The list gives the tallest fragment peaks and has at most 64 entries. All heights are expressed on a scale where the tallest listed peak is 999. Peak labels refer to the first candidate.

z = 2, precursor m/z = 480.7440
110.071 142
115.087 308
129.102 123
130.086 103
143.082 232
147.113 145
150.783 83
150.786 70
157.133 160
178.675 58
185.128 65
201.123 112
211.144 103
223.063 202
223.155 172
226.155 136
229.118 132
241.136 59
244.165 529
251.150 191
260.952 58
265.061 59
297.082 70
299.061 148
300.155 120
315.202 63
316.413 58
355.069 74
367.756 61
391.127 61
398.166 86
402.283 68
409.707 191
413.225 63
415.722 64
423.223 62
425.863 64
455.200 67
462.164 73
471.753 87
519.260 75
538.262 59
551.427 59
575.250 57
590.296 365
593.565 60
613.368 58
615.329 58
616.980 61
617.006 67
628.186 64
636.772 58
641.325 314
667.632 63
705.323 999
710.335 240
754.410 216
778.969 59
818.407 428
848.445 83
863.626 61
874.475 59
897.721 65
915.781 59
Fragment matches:
y1 +K: 147.113
y2 +P: 244.165
y3 +A: 315.202
y5 +M[Oxidation]G: 519.260
y6 +A: 590.296
y7 +D: 705.323
y8 +L: 818.407
y8^2: 409.707
b2 +AA: 143.082
y1-18: 129.102
y1-17: 130.086
y2-18: 226.155
y7-64: 641.325
y8-64: 754.410
a2: 115.087
int(AL-28): 157.133
int(AL): 185.128
int(LD-28): 201.123
int(LD): 229.118
int(ALD): 300.155
int(DAM[Oxidation]G): 391.127
Top candidate: AALDAM[Oxidation]GAPK - very strong
Calculated mass: 959.4746 Da
Mass error: -1.2 ppm
Matched intensity: 58%
Backbone bonds with an ion: 7 of 9
Source protein: adenylate kinase (CHLRE_01g029750v5, A0A2K3E6L7)
Measured neutral mass: 959.473 Da

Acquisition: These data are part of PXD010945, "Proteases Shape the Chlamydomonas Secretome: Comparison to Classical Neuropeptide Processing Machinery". In terms of species, the sample is from Chlamydomonas reinhardtii. Experimental condition: material: soluble secretome of mating gametes; extract: SDS-PAGE gel slice, tryptic digest. Proteins were proteolysed with trypsin. Spectra were acquired on Orbitrap Fusion.